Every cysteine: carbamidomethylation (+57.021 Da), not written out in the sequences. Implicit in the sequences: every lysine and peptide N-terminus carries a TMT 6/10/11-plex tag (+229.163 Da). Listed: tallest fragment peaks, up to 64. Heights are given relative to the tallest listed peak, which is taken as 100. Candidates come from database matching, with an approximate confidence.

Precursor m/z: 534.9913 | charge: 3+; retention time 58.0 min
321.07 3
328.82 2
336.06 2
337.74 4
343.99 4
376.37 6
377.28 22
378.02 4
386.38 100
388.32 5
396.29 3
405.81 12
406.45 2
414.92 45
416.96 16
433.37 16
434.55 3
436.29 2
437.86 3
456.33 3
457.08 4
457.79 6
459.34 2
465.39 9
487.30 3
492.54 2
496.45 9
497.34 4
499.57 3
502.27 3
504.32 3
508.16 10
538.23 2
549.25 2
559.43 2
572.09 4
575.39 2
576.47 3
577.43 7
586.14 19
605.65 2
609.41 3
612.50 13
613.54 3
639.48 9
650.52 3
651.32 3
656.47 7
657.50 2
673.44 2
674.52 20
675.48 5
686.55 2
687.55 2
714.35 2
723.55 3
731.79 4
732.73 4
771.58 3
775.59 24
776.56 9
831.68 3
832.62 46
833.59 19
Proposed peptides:
1) GVLLYGPPGSGK (99%)
Source protein: Cell division cycle protein 48 (PECAL_2P16270, A0A8J2WV58); Residues: 230-241; Protein's organism: Pelagomonas calceolata; Neutral mass: 1601.952 Da
Explained peaks: 386.38 = b2 or y6^2, 832.62 = b6, 414.92 = y7^2, 775.59 = b5, 377.28 = y6-18^2, 674.52 = y5, 586.14 = b10^2, 833.59 = b6 iso1, 416.96 = b6^2, 433.37 = y2, 612.50 = b4, 405.81 = y7-18^2, 465.39 = b7^2, 776.56 = b5 iso1, 496.45 = y8^2, 577.43 = y4, 656.47 = y5-18, 376.37 = y1, 675.48 = y5 iso1, 771.58 = y6, 434.55 = y2 iso1, 609.41 = y10^2, 613.54 = b4 iso1

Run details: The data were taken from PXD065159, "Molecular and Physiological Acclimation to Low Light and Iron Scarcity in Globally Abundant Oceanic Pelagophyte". Sample organism: Pelagomonas calceolata. Cell pellets lysed, proteins reduced, alkylated, trypsin digested, C18 desalted, TMT10plex labelled with pooled reference channels, five sets fractionated by high-pH C18 and analysed on an LTQ Orbitrap Velos. Experimental condition: strain: CCMP1756; material: cells; medium: Aquil synthetic seawater; mixed conditions: iron replete, deplete and resupply at high and low light, day and night, plus pooled reference; fraction: 10. The digesting enzyme was trypsin. These are CID spectra acquired on LTQ Orbitrap Velos. Fragments were measured at unit resolution, so match them within 0.5 m/z.